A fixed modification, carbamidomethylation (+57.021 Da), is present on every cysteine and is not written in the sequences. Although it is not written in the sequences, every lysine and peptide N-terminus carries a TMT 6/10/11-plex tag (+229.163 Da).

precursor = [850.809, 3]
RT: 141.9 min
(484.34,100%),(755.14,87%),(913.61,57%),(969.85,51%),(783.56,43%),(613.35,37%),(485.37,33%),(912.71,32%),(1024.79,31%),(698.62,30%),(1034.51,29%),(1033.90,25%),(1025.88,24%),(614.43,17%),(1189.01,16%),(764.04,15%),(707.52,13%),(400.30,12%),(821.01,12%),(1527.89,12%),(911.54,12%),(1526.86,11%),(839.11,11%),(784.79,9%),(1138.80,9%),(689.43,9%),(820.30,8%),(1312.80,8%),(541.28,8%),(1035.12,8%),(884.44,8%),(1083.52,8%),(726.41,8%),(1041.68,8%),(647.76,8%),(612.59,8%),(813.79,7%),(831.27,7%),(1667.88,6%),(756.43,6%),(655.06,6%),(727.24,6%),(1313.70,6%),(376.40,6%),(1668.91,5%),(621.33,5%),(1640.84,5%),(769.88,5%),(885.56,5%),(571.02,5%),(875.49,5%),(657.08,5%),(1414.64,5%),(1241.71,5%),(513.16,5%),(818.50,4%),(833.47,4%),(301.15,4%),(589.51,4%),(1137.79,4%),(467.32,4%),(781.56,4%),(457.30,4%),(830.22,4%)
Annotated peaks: 484.34 y4, 613.35 y5 +E, 783.56 y7 +GL, 911.54 y8 +Q, 1024.79 y9 +L, 1137.79 y10 +I, 301.15 b1 +A, 400.30 b2 +V, 457.30 b3 +G, 1083.52 b9, 1241.71 b11 +GT, 621.33 b11^2, 1312.80 b12 +A, 657.08 b12^2, 707.52 b13^2 +T, 1526.86 b14 +I, 764.04 b14^2, 820.30 b15^2 +L, 884.44 b16^2 +Q, 969.85 b18^2 +GL, 1034.51 b19^2 +E, 1189.01 b22^2 +PLV, 467.32 y4-NH3, 647.76 b12-H2O^2, 698.62 b13-H2O^2, 755.14 b14-H2O^2, 875.49 b16-H2O^2, 912.71 y17^2 or b17^2, 485.37 y4 13C, 614.43 y5 13C, 1025.88 y9 13C, 1313.70 b12 13C, 1527.89 b14 13C
Proposed sequence: AVGPTANDQGTATILQGLEPLVR
Reliability: firm
Modified residues: only the fixed ones
Measured neutral mass: 2549.405 Da

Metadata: Sample origin: Paratrimastix pyriformis. Recorded for this sample: material: cells; tmt channels: differential centrifugation subcellular fractions (LOPIT). Digestion protease: trypsin. Run on Orbitrap Fusion, fragmented with CID. Fragment m/z values are accurate only to about 0.5.